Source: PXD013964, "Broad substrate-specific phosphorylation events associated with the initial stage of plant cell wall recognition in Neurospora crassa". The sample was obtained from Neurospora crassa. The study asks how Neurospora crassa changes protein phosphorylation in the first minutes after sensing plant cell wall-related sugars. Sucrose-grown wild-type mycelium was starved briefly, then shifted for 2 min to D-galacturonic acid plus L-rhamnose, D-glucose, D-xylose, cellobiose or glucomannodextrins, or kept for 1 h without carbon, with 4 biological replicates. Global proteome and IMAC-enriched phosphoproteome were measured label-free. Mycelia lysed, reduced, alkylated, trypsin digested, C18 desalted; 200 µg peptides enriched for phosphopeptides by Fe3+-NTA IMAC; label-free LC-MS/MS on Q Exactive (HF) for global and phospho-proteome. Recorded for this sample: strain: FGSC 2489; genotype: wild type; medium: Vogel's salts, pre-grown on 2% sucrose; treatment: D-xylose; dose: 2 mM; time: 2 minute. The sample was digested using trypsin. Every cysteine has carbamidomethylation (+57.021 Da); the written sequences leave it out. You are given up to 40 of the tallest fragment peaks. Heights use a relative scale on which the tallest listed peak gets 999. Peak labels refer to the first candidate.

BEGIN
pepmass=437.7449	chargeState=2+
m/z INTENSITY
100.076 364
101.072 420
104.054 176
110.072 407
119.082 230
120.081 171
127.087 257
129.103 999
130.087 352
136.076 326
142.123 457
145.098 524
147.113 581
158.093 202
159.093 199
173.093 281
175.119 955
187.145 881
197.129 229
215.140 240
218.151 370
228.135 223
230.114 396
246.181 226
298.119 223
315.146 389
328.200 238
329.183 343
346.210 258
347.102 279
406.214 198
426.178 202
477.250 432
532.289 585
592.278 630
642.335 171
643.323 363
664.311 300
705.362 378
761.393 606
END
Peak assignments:
m/z 129.103: y1-H2O
m/z 187.145: a2
m/z 761.393: y6
m/z 532.289: y4
m/z 147.113: y1
m/z 101.072: immonium Q
m/z 218.151: y2
m/z 643.323: y5-NH3
m/z 130.087: y1-NH3
m/z 329.183: y3-NH3
m/z 346.210: y3
m/z 215.140: b2
m/z 328.200: y3-H2O
m/z 197.129: b2-H2O
m/z 159.093: immonium W
Best match: ITQWQAK (99%)
Modifications: none
Molecular formula: C40H63N11O11
Mass error: +5.0 ppm
Share of listed intensity explained: 44%
Bonds covered: 6 of 6
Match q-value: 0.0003
Protein match: Eukaryotic translation initiation factor 3 subunit H (eif3h, Q7S9Y9)
Residues: 282-288
Protein's organism: Neurospora crassa
Precursor neutral mass: 873.475 Da
Residues whose order the peaks leave open: none